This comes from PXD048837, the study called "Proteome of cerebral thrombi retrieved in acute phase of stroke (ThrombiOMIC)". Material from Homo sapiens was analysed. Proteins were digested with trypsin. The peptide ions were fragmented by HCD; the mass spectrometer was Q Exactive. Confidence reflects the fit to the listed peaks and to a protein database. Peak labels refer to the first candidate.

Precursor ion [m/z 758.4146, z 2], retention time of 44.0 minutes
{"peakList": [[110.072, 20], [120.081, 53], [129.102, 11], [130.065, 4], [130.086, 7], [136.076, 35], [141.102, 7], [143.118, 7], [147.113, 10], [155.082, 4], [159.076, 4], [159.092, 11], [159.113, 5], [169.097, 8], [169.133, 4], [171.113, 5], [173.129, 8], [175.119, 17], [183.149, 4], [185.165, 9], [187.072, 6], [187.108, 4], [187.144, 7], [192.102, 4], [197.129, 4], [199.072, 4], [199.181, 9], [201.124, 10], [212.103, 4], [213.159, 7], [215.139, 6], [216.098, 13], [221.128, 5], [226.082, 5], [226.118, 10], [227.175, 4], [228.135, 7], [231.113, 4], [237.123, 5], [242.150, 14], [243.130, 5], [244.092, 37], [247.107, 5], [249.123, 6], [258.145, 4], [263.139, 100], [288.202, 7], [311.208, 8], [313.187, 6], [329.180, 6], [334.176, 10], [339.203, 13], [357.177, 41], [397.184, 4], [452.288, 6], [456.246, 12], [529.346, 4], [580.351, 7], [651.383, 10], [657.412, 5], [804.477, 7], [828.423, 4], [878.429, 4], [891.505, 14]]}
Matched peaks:
263.139,y2 +PF
334.176,y3 +A
244.092,b2 +NE
357.177,b3 +I
456.246,b4 +V
828.423,b8
226.082,b2-H2O
216.098,a2
329.180,a3
141.102,int PA-CO
143.118,int GI-CO
169.097,int PA
171.113,int GI
185.165,int IV-CO
199.181,int IL-CO
213.159,int IV
226.118,int PAG
227.175,int IL
242.150,int LQ
313.187,int LQA
339.203,int PAGI
452.288,int PAGIL
120.081,imm F
Best match: NEIVFPAGILQAPF, 55%